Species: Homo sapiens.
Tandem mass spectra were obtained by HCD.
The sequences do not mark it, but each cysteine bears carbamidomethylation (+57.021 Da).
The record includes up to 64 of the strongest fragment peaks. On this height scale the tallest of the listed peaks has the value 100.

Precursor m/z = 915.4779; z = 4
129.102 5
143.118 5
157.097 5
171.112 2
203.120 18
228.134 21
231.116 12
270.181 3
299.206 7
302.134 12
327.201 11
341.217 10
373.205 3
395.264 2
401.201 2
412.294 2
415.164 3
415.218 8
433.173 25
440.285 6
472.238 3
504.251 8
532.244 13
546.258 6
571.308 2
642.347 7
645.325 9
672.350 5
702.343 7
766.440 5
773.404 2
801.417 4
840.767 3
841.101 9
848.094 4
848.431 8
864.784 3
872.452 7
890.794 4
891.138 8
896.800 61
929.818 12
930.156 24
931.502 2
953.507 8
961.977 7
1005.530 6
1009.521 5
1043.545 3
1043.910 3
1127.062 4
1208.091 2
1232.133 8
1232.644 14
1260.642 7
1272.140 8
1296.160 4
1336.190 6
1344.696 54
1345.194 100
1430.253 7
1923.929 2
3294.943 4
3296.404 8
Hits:
1. MVSDVLGVAVPAGPLTTKPDYAGHQLQQIMEHKK | 90%
PTMs: none
Formula: C162H264N44O48S2
Calculated monoisotopic mass: 3657.9011 Da
Precursor mass error: -5.1 ppm
Cleavages seen: 14 of 33
Protein's organism: Homo sapiens
Precursor neutral mass: 3657.882 Da
Stretches of unproven order: M1-V2, S3-D4, P14-L15, T16-K18, P19-I29, M30-K34
Identified fragments: y5 (672.350), y16++ (961.977), y19++ (1127.062), y21++ (1232.133), y22++ (1260.642), y22+++ (840.767), y23++ (1296.160), y24++ (1344.696), y24+++ (896.800), y25+++ (929.818), y26+++ (953.507), y28+++ (1005.530), b2 (231.116), b4 (433.173), b5 (532.244), b6 (645.325), b7 (702.343), b8 (801.417), b9 (872.452), y1-H2O (129.102), y24-NH3++ (1336.190), b4-H2O (415.164), a2 (203.120), internal LG-CO (143.118), internal GV (157.097), internal LG (171.112), internal GVA (228.134), internal VLG (270.181), internal VSD (302.134), internal TKP (327.201), internal LGVA (341.217), internal VSDV (401.201), internal SDVL (415.218), y25+++ 13C (930.156), y21++ 13C (1232.644), y24++ 13C (1345.194)